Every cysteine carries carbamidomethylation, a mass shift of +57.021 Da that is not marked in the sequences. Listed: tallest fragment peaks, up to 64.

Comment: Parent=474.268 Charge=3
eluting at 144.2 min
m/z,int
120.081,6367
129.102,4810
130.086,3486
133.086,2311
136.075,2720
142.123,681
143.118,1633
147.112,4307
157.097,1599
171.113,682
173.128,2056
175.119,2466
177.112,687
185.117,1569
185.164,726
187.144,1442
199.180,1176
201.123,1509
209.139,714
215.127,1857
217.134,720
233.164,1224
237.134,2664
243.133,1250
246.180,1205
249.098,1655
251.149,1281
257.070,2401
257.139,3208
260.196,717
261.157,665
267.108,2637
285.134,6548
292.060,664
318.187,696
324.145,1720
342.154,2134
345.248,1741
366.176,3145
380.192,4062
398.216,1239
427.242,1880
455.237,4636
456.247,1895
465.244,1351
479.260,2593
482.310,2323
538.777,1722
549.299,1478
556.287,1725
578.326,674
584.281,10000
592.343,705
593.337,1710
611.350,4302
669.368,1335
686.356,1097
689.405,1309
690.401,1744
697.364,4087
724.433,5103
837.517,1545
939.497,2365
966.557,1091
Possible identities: {"HFGLQ[Deamidated]ILEHVVK": "firm, 99%"}
Monoisotopic mass: 1419.7874 Da; Matched intensity: 74%; Cleavages seen: 10 of 11; Precursor neutral mass: 1419.782 Da; Order taken from the database: H1-F2
Matched peaks: 147.112 = y(1); 246.180 = y(2); 345.248 = y(3); 173.128 = y(3)(2+); 482.310 = y(4); 611.350 = y(5); 724.433 = y(6); 837.517 = y(7); 966.557 = y(8); 285.134 = b(2); 342.154 = b(3); 455.237 = b(4); 584.281 = b(5); 697.364 = b(6); 939.497 = b(8); 538.777 = b(9)(2+); 129.102 = y(1)-18; 130.086 = y(1)-17; 593.337 = y(5)-18; 324.145 = b(3)-18; 257.139 = a(2); 427.242 = a(4); 556.287 = a(5); 669.368 = a(6); 143.118 = GL-28 internal; 171.113 = GL internal; 209.139 = HV-28 internal; 237.134 = HV internal; 243.133 = LQ[Deamidated] internal; 249.098 = EH-18 internal; 267.108 = EH internal; 366.176 = EHV internal; 380.192 = LEH internal; 465.244 = EHVV internal; 479.260 = LEHV internal; 120.081 = imm(F)

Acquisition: The sample comes from Homo sapiens. Sample conditions: run type: fraction series; strain: HEK293; material: cells; dose: 250 µg peptide; fraction: 06. Proteolytic enzyme: trypsin. The fragmentation method was HCD.